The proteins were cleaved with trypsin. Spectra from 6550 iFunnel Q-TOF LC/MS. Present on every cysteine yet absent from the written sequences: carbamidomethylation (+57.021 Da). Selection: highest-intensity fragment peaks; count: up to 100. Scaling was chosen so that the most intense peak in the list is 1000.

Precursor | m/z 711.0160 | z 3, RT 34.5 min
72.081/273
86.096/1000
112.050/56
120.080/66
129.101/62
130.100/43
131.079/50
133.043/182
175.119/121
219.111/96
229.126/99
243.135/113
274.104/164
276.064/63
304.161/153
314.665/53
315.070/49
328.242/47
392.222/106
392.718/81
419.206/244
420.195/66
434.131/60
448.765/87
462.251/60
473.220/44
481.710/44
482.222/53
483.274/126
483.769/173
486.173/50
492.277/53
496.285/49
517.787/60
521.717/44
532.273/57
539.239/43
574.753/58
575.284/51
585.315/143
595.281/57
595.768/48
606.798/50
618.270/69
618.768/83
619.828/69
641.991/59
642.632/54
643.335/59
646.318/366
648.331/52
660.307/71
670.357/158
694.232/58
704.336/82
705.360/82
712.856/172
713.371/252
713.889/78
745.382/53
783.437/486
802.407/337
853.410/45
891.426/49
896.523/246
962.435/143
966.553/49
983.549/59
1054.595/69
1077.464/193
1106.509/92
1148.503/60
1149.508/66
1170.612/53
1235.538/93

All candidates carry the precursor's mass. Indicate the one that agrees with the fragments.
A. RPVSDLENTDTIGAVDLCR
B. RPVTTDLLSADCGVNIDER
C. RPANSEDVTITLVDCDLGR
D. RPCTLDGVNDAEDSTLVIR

Answer: B
Ion types: b and y; matched: 1 for A, 22 for B, 1 for C and 2 for D.

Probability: 99%
Assigned peaks:
mz,ion
86.10,imm. L/I
783.44,b7
646.32,y5
802.41,y7
72.08,imm. V
896.52,b8
1077.46,y9
133.04,imm. C(cam)
483.77,b9-17^2
274.10,int(SAD)
670.36,b6
304.16,y2
585.32,b11^2
962.44,y8
483.27,b9-18^2
175.12,y1
392.22,b7^2
1235.54,y11
448.77,b8^2
618.77,y11^2+i
618.27,y11^2
1054.60,b10
1149.51,y10+i
276.06,int(DC)
1148.50,y10
434.13,int(SADC)
983.55,b9
574.75,y10^2
532.27,y4
492.28,b9^2
745.38,y6
539.24,y9^2